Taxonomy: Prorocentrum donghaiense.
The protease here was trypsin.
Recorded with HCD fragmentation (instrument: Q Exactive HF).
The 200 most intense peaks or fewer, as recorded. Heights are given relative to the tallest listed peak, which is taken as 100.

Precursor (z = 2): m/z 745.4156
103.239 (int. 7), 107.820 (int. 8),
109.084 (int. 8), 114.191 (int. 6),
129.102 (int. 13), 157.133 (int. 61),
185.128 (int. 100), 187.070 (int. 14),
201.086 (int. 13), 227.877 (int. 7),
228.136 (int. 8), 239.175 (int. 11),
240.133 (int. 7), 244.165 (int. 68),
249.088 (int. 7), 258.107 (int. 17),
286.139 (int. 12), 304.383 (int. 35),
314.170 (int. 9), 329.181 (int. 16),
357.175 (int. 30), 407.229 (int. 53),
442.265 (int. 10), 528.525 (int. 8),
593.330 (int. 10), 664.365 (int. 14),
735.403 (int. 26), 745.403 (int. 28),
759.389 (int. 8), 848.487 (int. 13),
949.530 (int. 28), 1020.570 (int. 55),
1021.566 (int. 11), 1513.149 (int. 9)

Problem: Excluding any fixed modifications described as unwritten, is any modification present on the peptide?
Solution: No, none to report.

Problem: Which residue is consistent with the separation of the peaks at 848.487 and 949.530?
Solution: Spacing 101.043 -> threonine (T), residue mass 101.048.

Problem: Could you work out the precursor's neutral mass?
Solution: Computed: 1488.817 Da. Method: (m/z − 1.00728) × 2.

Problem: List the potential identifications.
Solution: IAEGVATLAASVYPK (confidence 0.99)

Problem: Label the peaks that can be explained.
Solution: y_2 244.165; y_3 407.229; y_5 593.330; y_6 664.365; y_7 735.403; y_8 848.487; y_9 949.530; y_10 1020.570; b_2 185.128; b_3 314.170; y_1-H2O 129.102; a_2 157.133; int. EG 187.070; int. AE 201.086; int. GVA 228.136; int. AEG 258.107; int. EGV 286.139; int. GVAT 329.181; int. AEGV 357.175; y_10 13C 1021.566

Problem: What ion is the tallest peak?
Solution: m/z 185.128 is identified as b_2, representing the first 2 residues (IA), charge 1+.

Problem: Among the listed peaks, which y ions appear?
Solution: y2, y3, y5, y6, y7, y8, y9 and y10.